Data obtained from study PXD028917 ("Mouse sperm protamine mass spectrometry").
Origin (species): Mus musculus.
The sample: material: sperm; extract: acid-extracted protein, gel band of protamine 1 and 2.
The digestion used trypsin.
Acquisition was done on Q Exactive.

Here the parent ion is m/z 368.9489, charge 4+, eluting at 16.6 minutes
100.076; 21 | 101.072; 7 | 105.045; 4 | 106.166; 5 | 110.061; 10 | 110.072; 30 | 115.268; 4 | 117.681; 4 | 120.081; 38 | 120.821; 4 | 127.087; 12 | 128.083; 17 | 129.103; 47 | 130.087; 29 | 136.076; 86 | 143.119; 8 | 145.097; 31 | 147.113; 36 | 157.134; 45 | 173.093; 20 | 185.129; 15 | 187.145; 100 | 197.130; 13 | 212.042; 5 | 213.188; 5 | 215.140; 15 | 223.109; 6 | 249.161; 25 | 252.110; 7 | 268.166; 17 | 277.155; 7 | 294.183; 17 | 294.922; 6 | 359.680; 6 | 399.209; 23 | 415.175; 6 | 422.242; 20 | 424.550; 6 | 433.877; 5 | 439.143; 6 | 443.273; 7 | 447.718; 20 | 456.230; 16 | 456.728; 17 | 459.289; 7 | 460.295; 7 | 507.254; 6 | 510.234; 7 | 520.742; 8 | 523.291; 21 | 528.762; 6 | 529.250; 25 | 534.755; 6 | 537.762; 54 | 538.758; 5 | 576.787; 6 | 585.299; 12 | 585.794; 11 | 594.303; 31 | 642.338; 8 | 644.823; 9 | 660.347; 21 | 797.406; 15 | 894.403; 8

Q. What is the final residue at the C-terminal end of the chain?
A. Lysine, K.

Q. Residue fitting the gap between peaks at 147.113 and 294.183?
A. Peak-to-peak difference 147.070; matches phenylalanine (F), residue mass 147.068.

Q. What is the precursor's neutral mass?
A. That works out to 1471.766 Da: (m/z − 1.00728) × 4.

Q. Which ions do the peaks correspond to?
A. 187.145 int(TL-CO), 136.076 Y immonium, 537.762 y9^2+, 129.103 y1-H2O, 157.134 a2, 120.081 F immonium, 147.113 y1, 145.097 int(AT-CO), 594.303 y10^2+, 110.072 H immonium, 130.087 y1-NH3, 529.250 y9-NH3^2+, 399.209 y7^2+, 660.347 y6, 523.291 y5, 422.242 y4, 173.093 int(AT), 447.718 y8-NH3^2+, 294.183 y2, 268.166 b3-H2O, 456.728 y8^2+ isotope, 456.230 y8^2+, 185.129 b2, 215.140 int(TL), 797.406 y7, 197.130 int(TL-H2O), 585.299 y10-H2O^2+, 585.794 y10-NH3^2+, 644.823 y11^2+, 642.338 y6-H2O, 277.155 y2-NH3, 252.110 int(NH), 528.762 y9-H2O^2+, 415.175 int(YNH)

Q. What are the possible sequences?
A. LATLYNHHTGAFK
Certainty: 0.99

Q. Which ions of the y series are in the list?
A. y1, y2, y4, y5, y6, y7, y8, y9, y10 and y11.

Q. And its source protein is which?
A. Cilia- and flagella-associated protein 276 (Cfap276, Q9DAD0), residues 75 to 87.

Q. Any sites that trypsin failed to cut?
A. No, none.